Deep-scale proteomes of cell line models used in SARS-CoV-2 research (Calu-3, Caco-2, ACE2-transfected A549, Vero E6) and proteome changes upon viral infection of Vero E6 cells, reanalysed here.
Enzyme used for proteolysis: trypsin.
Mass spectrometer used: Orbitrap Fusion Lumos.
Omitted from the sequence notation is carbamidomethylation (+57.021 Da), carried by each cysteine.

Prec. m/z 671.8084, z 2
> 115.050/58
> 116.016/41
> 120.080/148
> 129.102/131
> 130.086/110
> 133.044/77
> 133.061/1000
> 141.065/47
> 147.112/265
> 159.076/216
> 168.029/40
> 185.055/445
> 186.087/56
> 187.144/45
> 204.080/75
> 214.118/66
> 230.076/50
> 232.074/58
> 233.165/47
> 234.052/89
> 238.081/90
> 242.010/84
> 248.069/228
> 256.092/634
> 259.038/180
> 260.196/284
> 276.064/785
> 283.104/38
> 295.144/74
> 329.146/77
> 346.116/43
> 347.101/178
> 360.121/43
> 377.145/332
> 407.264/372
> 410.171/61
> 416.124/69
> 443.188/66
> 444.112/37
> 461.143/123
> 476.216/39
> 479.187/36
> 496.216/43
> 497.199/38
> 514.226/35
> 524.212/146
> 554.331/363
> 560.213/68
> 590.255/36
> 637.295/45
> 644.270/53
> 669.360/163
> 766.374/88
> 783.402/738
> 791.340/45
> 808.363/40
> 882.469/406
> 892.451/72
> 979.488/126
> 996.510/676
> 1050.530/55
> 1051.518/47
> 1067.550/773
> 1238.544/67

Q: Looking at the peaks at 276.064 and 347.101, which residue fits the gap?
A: Delta = 71.037; match: alanine (A) (residue mass 71.037).

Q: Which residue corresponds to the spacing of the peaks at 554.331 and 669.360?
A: The gap equals 115.029 and corresponds to aspartate (D), which has a residue mass of 115.027.

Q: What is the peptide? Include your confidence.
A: DCANVNDFFLK (firm, 99%)

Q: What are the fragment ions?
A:
120.080 → immonium F
129.102 → y1-H2O
130.086 → y1-NH3
133.044 → immonium C(cam)
147.112 → y1
186.087 → int. AN
204.080 → int. CA-CO
214.118 → int. NV
230.076 → int. ND
232.074 → int. CA
248.069 → a2
260.196 → y2
276.064 → b2
295.144 → int. FF
329.146 → int. VND
346.116 → int. CAN
347.101 → b3
377.145 → int. NDF
407.264 → y3
410.171 → int. DFF
443.188 → int. NVND
444.112 → b4-NH3
461.143 → b4
476.216 → int. VNDF
524.212 → int. NDFF
554.331 → y4
560.213 → b5
669.360 → y5
766.374 → y6-NH3
783.402 → y6
882.469 → y7
979.488 → y8-NH3
996.510 → y8
1050.530 → y9-NH3
1067.550 → y9

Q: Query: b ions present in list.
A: b2, b3, b4 and b5.

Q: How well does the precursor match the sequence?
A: m/z calculated: 671.8084. Resulting error: -0.1 ppm.